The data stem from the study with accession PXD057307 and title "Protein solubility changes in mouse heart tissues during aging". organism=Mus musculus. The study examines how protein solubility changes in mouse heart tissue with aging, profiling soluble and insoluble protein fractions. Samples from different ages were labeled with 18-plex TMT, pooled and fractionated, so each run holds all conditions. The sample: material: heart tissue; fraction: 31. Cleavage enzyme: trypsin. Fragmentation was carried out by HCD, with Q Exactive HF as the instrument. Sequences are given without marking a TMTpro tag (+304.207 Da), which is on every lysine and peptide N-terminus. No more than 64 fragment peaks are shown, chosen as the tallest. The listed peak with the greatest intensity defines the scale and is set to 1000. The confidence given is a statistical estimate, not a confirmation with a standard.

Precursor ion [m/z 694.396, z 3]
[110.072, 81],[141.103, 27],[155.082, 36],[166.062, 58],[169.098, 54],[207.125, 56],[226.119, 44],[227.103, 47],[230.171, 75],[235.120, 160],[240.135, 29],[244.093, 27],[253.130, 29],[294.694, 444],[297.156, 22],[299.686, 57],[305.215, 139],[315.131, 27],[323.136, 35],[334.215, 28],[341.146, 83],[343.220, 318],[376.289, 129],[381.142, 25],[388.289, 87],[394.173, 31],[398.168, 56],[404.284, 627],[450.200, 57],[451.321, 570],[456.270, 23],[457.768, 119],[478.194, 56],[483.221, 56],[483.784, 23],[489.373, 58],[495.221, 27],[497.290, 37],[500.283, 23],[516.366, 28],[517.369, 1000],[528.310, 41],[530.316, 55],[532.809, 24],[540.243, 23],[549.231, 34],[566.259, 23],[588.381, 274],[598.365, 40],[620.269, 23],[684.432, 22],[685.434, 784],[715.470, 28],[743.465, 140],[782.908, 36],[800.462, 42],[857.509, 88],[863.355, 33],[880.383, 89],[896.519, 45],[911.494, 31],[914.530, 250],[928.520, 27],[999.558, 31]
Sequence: VIPENGPAAQDPHK (prob. 0.99)
Elemental formula: C80[13C]14H151N21[15N]4O27 | Calculated mass: 2080.1562 Da | Matched intensity: 84% | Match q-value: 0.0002 | Taxon: Mus musculus
Fragment ions:
[110.072, 81] "imm. H",[141.103, 27] "int PA-CO",[155.082, 36] "int GP",[166.062, 58] "?",[169.098, 54] "int PA",[207.125, 56] "int PH-CO",[226.119, 44] "int GPA",[227.103, 47] "int PE",[230.171, 75] "?",[235.120, 160] "int PH",[240.135, 29] "int PAA",[244.093, 27] "int EN",[253.130, 29] "?",[294.694, 444] "y(2)^2",[297.156, 22] "int GPAA",[299.686, 57] "?",[305.215, 139] "whole tag",[315.131, 27] "int AQD",[323.136, 35] "int PEN-H2O",[334.215, 28] "?",[341.146, 83] "int PEN",[343.220, 318] "y(3)^2",[376.289, 129] "a(1)",[381.142, 25] "?",[388.289, 87] "?",[394.173, 31] "?",[398.168, 56] "int PENG",[404.284, 627] "b(1)",[450.200, 57] "?",[451.321, 570] "y(1)",[456.270, 23] "?",[457.768, 119] "?",[478.194, 56] "?",[483.221, 56] "int PAAQD",[483.784, 23] "?",[489.373, 58] "a(2)",[495.221, 27] "int PENGP",[497.290, 37] "?",[500.283, 23] "y(6)^2",[516.366, 28] "?",[517.369, 1000] "b(2)",[528.310, 41] "?",[530.316, 55] "?",[532.809, 24] "?",[540.243, 23] "?",[549.231, 34] "?",[566.259, 23] "int PENGPA",[588.381, 274] "y(2)",[598.365, 40] "?",[620.269, 23] "?",[684.432, 22] "?",[685.434, 784] "y(3)",[715.470, 28] "a(4)",[743.465, 140] "b(4)",[782.908, 36] "y(12)^2",[800.462, 42] "y(4)",[857.509, 88] "b(5)",[863.355, 33] "?",[880.383, 89] "?",[896.519, 45] "b(6)-H2O",[911.494, 31] "y(5)-NH3",[914.530, 250] "b(6)",[928.520, 27] "y(5)",[999.558, 31] "y(6)"